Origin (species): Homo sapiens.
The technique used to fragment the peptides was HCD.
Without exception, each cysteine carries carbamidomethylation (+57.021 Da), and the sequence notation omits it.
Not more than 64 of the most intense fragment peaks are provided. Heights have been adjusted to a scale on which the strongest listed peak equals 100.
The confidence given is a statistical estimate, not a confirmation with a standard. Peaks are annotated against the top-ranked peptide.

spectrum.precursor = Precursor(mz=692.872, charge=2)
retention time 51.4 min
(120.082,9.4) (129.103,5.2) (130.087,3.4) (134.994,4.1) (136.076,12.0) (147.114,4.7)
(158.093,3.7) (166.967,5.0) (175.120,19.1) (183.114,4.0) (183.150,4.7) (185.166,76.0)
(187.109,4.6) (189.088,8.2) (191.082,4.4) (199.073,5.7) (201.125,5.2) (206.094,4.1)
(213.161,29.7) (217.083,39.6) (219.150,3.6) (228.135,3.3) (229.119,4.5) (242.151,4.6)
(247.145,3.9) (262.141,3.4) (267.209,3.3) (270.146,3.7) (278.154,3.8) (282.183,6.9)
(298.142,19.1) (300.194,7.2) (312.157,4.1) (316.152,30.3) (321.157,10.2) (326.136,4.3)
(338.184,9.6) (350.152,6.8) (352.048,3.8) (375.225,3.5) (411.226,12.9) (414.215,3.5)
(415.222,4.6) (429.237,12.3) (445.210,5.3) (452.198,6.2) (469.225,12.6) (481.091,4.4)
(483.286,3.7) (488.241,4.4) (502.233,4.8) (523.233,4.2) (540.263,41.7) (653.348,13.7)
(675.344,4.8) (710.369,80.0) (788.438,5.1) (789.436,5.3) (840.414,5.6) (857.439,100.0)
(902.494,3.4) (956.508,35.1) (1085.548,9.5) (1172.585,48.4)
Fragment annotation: {"120.082": "F immonium", "136.076": "Y immonium", "158.093": "y1-NH3", "175.120": "y1", "185.166": "a2", "187.109": "VS internal", "189.088": "SE-CO internal", "199.073": "SE-H2O internal", "201.125": "EV-CO internal", "213.161": "b2", "217.083": "SE internal", "219.150": "VF-CO internal", "229.119": "EV internal", "242.151": "GIA internal", "247.145": "VF internal", "282.183": "b3-H2O", "298.142": "VSE-H2O internal", "300.194": "b3", "316.152": "VSE internal", "321.157": "y2-NH3", "338.184": "y2", "411.226": "b4-H2O", "415.222": "VSEV internal", "429.237": "b4", "452.198": "y3-NH3", "469.225": "y3", "523.233": "y4-NH3", "540.263": "y4", "653.348": "y5", "710.369": "y6", "840.414": "y7-NH3", "857.439": "y7", "956.508": "y8", "1085.548": "y9", "1172.585": "y10"}
Peptide matches:
* LVSEVFGIAMYR [high, 99%]
Molecular formula: C64H101N15O17S | Calculated mass: 1383.7221 Da | Residues whose order the peaks leave open: L1-V2